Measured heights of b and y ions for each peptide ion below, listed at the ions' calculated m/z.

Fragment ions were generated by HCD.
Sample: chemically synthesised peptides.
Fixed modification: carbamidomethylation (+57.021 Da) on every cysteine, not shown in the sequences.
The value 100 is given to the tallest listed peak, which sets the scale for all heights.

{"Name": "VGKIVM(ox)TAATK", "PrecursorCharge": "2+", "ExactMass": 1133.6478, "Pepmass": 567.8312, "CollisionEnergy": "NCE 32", "mz_values": [147.113,157.097,248.160,285.192,319.198,373.217,390.235,398.276,408.736,489.786,491.282,494.778,497.345,518.297,638.318,644.380,737.386,745.428,816.465,850.470,887.502,978.565,988.550,1035.587], "intensity_values": [25,6,26,44,15,2,7,75,3,62,20,4,14,98,31,3,100,4,5,73,10,5,6,9], "ion": ["y1","b2","y2","b3","y3","b7²⁺","y4","b4","b8²⁺","y9²⁺","y5","b10²⁺","b5","y10²⁺","y6","b6","y7","b7","b8","y8","b9","y9","b10","y10"]}

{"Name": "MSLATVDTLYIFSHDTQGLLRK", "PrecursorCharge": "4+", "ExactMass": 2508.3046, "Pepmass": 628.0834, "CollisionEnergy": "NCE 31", "mz_values": [147.113,219.080,332.164,403.201,416.298,472.265,504.249,526.619,534.301,577.817,586.404,603.317,651.352,669.362,703.044,707.894,718.344,726.723,789.425,815.510,819.392,845.967,896.491,930.537,954.005,1003.539,1054.063,1067.596,1089.581,1154.628,1301.696], "intensity_values": [8,22,10,5,5,6,4,7,11,20,8,4,64,5,6,62,7,5,100,10,5,21,24,7,69,35,18,5,17,4,8], "ion": ["y1","b2","b3","b4","y3","y12³⁺","b5","y13³⁺","y9²⁺","y10²⁺","y5","b6","y11²⁺","y17³⁺","y18³⁺","y12²⁺","b7","y19³⁺","y13²⁺","y7","b8","y14²⁺","y15²⁺","y8","y16²⁺","y17²⁺","y18²⁺","y9","y19²⁺","y10","y11"]}

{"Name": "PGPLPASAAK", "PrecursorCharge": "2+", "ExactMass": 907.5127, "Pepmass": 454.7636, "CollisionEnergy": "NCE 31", "mz_values": [147.113,155.081,218.150,252.134,272.658,365.218,376.219,377.727,406.237,544.309,657.393,754.446,762.414,811.467], "intensity_values": [20,35,6,10,6,11,5,30,3,100,8,27,4,52], "ion": ["y1","b2","y2","b3","y6²⁺","b4","y4","y8²⁺","y9²⁺","y6","y7","y8","b9","y9"]}

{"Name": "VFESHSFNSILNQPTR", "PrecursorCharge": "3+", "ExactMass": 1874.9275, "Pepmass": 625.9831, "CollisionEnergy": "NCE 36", "mz_values": [175.119,187.113,247.144,276.167,364.706,373.219,376.187,463.219,474.714,501.278,518.230,600.278,615.321,687.310,707.365,728.405,750.881,815.403,834.378,841.489,888.937,928.521,948.421,1035.453,1042.564,1148.537,1189.632,1261.621,1276.664,1375.664], "intensity_values": [18,2,12,4,1,58,2,1,2,20,4,9,84,13,3,100,1,1,8,9,1,7,11,18,5,2,5,1,8,1], "ion": ["y1","y3²⁺","b2","y2","y6²⁺","y3","b3","b4","b8²⁺","y4","b9²⁺","b5","y5","b6","y12²⁺","y6","y13²⁺","y14²⁺","b7","y7","y15²⁺","y8","b8","b9","y9","b10","y10","b11","y11","b12"]}